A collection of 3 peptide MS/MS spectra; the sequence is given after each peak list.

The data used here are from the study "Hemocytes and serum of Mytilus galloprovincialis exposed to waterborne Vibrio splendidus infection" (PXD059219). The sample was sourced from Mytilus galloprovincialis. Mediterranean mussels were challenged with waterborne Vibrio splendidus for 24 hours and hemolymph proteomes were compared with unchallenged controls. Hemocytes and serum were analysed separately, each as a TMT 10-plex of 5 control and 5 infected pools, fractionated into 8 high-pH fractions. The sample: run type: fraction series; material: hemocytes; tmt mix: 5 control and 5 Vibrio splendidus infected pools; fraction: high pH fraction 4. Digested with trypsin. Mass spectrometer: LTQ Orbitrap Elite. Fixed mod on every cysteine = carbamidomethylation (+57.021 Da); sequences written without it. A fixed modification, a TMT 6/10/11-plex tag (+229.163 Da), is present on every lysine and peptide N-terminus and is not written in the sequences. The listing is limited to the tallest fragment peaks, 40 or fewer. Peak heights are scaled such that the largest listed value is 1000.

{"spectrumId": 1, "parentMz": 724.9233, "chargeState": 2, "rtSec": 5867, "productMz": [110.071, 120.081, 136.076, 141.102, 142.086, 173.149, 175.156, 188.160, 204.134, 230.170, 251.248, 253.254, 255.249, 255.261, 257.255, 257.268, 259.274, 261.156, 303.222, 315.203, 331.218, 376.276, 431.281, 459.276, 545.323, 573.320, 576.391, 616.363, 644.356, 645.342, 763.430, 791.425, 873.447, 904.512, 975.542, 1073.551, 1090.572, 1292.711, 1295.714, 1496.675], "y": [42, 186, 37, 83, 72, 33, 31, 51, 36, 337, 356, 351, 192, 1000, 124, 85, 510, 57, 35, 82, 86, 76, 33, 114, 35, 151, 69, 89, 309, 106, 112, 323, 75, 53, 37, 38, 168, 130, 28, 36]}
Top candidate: TQADLDSLK
Match confidence: probable, 90%
Formula: C57[13C]8H111N13[15N]2O21
From protein: L-xylulose reductase (MGAL_10B077652, A0A8B6DNJ5)
Location: 40-48
Peaks accounted for:
230.170: cleaved tag
303.222: a1+
331.218: b1+
376.276: y1+
431.281: a2+
459.276: b2+
576.391: y3+
645.342: b4+
873.447: b6+

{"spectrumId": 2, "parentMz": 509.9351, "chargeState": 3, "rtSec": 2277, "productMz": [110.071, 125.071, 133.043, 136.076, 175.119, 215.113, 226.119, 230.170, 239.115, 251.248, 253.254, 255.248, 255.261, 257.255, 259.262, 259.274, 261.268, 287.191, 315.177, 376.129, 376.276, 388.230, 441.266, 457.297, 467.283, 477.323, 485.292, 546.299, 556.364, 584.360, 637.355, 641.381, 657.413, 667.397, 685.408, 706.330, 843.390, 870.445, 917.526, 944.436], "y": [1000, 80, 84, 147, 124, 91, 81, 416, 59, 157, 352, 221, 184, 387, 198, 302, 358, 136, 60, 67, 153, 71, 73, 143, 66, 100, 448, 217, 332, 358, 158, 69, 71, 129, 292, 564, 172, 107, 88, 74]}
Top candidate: GPTVTHCSAGVGR
Match confidence: secure, 99%
Formula: C60[13C]4H107N20[15N]O20S
From protein: Mitochondria-eating protein (MGAL_10B062351, A0A8B6E895)
Location: 701-713
Peaks accounted for:
110.071: imm H
133.043: imm C(cam)
175.119: y1+
215.113: y2-NH3+
230.170: cleaved tag
239.115: int(TH)
287.191: b1+
376.129: int(CSAG)
388.230: y4+
457.297: a3+
467.283: b3-H2O+
485.292: b3+
546.299: y6+
556.364: a4+
584.360: b4+
657.413: a5+
667.397: b5-H2O+
685.408: b5+
706.330: y7+
843.390: y8+
944.436: y9+

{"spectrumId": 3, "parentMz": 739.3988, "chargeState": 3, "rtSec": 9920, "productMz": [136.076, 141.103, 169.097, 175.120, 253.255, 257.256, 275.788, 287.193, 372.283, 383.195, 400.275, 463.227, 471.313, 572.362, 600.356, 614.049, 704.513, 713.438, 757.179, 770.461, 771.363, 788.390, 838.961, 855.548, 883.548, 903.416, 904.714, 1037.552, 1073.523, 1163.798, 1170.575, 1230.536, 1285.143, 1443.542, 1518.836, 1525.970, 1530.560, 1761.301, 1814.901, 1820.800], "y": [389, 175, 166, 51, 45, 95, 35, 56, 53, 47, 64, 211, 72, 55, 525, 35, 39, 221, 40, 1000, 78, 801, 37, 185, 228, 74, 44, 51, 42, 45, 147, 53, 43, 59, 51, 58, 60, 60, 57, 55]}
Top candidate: GIAELGIYPAVDPLDSNSR
Match confidence: secure, 99%
Formula: C95[13C]4H159N24[15N]O32
Peaks accounted for:
136.076: imm Y
141.103: int(PA-CO)
169.097: int(PA)
175.120: y1+
287.193: b1+
372.283: a2+
383.195: int(PAVD)
400.275: b2+
463.227: y4+
471.313: b3+
572.362: a4+
600.356: b4+
713.438: b5+
770.461: b6+
771.363: y7-NH3+
788.390: y7+
855.548: a7+
883.548: b7+
903.416: y8+
1073.523: y10+
1170.575: y11+